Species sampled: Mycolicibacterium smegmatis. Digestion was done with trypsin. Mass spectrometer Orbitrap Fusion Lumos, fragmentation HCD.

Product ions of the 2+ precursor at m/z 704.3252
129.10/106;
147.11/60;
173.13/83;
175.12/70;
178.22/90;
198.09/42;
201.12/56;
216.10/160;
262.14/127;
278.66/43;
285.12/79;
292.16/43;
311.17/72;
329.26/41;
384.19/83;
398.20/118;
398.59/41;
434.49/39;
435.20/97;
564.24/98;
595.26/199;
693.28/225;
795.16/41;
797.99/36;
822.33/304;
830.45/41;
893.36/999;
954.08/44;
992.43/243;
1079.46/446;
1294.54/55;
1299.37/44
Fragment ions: 173.13 (a2), 175.12 (y1), 198.09 (internal-SQ-H2O), 201.12 (b2), 216.10 (internal-SQ), 311.17 (b3-H2O), 398.20 (b4-H2O), 435.20 (y3), 564.24 (y4), 595.26 (y10-H2O++), 693.28 (y5), 822.33 (y6), 893.36 (y7), 992.43 (y8), 1079.46 (y9), 1294.54 (y11)
Peptide: ISQSVAEEEMER
P(correct): 99%
Modifications: none | Chemical formula: C56H94N16O24S | Precursor error: +0.8 ppm | Intensity explained: 77% | Backbone bonds with an ion: 10 of 11 | Protein: Putative aliphatic sulfonates-binding protein (MSMEI_0535, I7G200) | Protein's organism: Mycolicibacterium smegmatis | Measured neutral mass: 1406.636 Da